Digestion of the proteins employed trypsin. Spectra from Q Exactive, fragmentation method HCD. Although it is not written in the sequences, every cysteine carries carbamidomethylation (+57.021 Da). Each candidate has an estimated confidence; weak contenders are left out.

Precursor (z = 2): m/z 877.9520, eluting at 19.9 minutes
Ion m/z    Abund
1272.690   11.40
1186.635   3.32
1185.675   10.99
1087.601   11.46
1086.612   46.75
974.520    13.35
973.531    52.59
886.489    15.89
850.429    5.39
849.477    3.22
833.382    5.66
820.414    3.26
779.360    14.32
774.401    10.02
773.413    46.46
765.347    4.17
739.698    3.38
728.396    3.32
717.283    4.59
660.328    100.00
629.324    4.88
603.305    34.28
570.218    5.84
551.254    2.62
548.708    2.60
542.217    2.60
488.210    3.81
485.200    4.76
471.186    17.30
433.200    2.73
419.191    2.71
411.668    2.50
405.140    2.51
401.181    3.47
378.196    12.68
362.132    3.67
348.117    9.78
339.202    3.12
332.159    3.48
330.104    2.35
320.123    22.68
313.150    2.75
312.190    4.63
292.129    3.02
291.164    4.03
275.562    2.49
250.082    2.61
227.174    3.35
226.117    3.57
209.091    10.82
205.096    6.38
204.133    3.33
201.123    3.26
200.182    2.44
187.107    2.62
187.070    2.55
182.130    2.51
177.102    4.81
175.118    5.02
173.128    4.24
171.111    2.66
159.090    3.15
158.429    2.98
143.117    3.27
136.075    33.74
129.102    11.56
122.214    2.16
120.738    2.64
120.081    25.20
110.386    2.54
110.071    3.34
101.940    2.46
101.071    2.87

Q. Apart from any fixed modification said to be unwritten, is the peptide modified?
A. Modifications to report: none.

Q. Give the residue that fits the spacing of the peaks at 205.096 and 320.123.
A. The gap is 115.027, which matches aspartate (D), residue mass 115.027.

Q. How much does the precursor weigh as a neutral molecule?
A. That works out to 1753.889 Da: (m/z − 1.00728) × 2.

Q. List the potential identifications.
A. GFDYSVISILGPQSSGK
Estimated probability: 99%
Lower-ranked matches: none

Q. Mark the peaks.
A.
y7 660.328
y10 973.531
y11 1086.612
y8 773.413
y6 603.305
immonium Y 136.075
immonium F 120.081
b3 320.123
y9 886.489
y4 378.196
y1-18 129.102
y12 1185.675
b2 205.096
b5 570.218
a2 177.102
internal IS-28 173.128
y3 291.164
internal PQ 226.117
internal IL 227.174
y2 204.133
internal LG-28 143.117
internal IS 201.123
a3 292.129
immonium Q 101.071
internal PQS 313.150
internal LG 171.111
y2-17 187.107

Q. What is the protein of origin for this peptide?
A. Protein SEY1 homolog (DDB_0206311, Q54W90, Dictyostelium discoideum), residues 138 to 154.